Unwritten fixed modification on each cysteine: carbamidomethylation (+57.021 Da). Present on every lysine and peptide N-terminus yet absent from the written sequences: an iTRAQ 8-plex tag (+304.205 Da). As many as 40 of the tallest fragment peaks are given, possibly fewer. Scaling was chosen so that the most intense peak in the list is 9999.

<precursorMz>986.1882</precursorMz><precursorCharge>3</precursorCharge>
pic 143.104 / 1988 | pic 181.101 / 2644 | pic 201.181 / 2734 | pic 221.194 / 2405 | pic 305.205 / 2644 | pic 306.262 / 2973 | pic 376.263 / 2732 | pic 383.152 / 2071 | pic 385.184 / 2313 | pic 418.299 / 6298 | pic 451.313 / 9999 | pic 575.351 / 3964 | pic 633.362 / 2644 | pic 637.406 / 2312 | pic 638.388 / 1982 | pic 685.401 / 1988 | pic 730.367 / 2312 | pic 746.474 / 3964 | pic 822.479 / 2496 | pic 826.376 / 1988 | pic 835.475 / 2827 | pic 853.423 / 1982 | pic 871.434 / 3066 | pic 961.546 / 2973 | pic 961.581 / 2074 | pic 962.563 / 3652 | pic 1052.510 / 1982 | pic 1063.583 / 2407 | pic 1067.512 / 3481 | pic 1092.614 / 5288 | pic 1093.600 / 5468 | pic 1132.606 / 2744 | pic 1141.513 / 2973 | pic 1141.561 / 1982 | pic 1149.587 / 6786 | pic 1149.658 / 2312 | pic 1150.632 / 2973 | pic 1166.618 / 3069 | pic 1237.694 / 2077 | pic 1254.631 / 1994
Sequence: ISQLTNMGPTELLIEMEDWK, 90%
PTMs: only the fixed ones
Calculated mass: 2955.5547 Da
Precursor error: -4.0 ppm
Matched intensity: 30%
Backbone bonds with an ion: 8 of 19
Measured neutral mass: 2955.543 Da
Residues whose order the peaks leave open: S2-L4, T5-N6, G8-L13, E15-D18
Fragment matches:
pic 143.104 / 1988 = ? | pic 181.101 / 2644 = ? | pic 201.181 / 2734 = ? | pic 221.194 / 2405 = ? | pic 305.205 / 2644 = ? | pic 306.262 / 2973 = ? | pic 376.263 / 2732 = ? | pic 383.152 / 2071 = ? | pic 385.184 / 2313 = ? | pic 418.299 / 6298 = b1 | pic 451.313 / 9999 = y1 | pic 575.351 / 3964 = ? | pic 633.362 / 2644 = ? | pic 637.406 / 2312 = y2 | pic 638.388 / 1982 = ? | pic 685.401 / 1988 = ? | pic 730.367 / 2312 = ? | pic 746.474 / 3964 = b4 | pic 822.479 / 2496 = ? | pic 826.376 / 1988 = ? | pic 835.475 / 2827 = ? | pic 853.423 / 1982 = ? | pic 871.434 / 3066 = ? | pic 961.546 / 2973 = b6 | pic 961.581 / 2074 = ? | pic 962.563 / 3652 = ? | pic 1052.510 / 1982 = ? | pic 1063.583 / 2407 = ? | pic 1067.512 / 3481 = ? | pic 1092.614 / 5288 = b7 | pic 1093.600 / 5468 = ? | pic 1132.606 / 2744 = b8-17 | pic 1141.513 / 2973 = ? | pic 1141.561 / 1982 = y6 | pic 1149.587 / 6786 = ? | pic 1149.658 / 2312 = ? | pic 1150.632 / 2973 = ? | pic 1166.618 / 3069 = ? | pic 1237.694 / 2077 = ? | pic 1254.631 / 1994 = y7

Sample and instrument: Organism of origin: Felis catus. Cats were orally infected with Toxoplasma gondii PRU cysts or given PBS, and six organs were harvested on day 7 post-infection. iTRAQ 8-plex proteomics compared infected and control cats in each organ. Conditions of this sample: time: 7 days post-infection. The digestion used trypsin. Mass spectrometer: TripleTOF 5600.